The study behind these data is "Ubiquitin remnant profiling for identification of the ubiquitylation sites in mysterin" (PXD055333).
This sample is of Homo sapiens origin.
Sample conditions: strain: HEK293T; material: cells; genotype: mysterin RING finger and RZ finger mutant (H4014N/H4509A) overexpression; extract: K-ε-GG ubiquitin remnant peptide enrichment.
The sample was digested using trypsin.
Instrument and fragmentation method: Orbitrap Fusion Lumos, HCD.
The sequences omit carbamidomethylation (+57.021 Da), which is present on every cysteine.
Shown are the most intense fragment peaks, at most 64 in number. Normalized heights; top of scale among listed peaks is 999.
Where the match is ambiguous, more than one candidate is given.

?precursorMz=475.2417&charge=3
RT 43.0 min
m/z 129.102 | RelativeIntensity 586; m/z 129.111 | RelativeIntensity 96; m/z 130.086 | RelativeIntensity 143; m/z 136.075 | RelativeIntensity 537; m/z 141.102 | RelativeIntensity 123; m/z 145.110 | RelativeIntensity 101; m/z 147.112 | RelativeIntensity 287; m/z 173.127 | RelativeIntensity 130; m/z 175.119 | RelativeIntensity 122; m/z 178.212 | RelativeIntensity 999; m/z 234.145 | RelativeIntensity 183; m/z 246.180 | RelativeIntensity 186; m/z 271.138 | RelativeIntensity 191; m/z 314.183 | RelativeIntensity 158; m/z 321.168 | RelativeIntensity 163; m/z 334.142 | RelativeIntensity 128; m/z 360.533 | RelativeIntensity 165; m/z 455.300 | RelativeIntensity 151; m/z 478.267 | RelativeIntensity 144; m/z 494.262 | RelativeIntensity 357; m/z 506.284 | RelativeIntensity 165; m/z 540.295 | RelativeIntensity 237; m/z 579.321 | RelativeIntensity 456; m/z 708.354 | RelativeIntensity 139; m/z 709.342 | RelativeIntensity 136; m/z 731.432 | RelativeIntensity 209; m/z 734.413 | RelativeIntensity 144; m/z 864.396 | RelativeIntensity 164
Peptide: AK(gg)LDSSETTMVK (confidence 99%)
Molecular formula: C58H102N16O23S
Theoretical neutral mass: 1422.7024 Da
Intensity explained: 36%
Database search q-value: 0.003
From protein: SUMO-activating enzyme subunit 1 (SAE1, Q9UBE0)
Position in protein: 197-208
Observed mass: 1422.703 Da
Assignments: {"129.10": "y1-H2O", "130.09": "y1-NH3", "147.11": "y1", "246.18": "y2", "314.18": "b2", "334.14": "internal TTM", "478.27": "y4", "579.32": "y5", "708.35": "y6", "864.40": "y8-H2O"}